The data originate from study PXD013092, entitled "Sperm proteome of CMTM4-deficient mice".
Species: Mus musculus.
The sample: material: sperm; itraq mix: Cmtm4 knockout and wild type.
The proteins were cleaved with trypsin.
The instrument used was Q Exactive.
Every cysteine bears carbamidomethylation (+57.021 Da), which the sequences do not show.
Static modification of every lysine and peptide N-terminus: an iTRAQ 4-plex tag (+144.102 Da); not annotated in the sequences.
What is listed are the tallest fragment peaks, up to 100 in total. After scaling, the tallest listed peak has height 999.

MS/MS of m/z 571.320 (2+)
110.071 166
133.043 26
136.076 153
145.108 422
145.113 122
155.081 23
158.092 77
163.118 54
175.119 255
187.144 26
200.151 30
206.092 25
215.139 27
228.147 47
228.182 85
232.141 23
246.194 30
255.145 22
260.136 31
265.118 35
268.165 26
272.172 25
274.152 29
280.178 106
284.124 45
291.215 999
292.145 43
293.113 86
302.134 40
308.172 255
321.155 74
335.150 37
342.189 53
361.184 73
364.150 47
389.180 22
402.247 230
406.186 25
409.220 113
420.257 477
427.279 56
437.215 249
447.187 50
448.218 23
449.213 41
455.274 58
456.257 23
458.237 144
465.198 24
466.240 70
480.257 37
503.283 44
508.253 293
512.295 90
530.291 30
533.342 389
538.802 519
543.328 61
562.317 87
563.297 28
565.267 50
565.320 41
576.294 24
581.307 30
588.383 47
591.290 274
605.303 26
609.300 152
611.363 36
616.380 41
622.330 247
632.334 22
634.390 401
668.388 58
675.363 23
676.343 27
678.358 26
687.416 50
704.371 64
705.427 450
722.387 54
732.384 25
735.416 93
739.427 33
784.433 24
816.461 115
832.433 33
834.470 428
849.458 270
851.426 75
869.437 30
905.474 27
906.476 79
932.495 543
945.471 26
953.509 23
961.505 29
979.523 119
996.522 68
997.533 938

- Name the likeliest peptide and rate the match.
  YEATLEK [99%]

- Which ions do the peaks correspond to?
  - Imm-Y, 136.076
- cleaved tag, 145.108
- internal-TL-CO, 187.144
- internal-TL, 215.139
- a1, 280.178
- internal-EAT-H2O, 284.124
- y1, 291.215
- internal-EAT, 302.134
- b1, 308.172
- y2-H2O, 402.247
- a2, 409.220
- y2, 420.257
- b2, 437.215
- a3, 480.257
- b3, 508.253
- y3, 533.342
- p-H2O²⁺, 562.317
- a4, 581.307
- b4-H2O, 591.290
- b4, 609.300
- y4-H2O, 616.380
- y4, 634.390
- y5-H2O, 687.416
- b5-H2O, 704.371
- y5, 705.427
- b5, 722.387
- y6-H2O, 816.461
- y6, 834.470
- b6, 851.426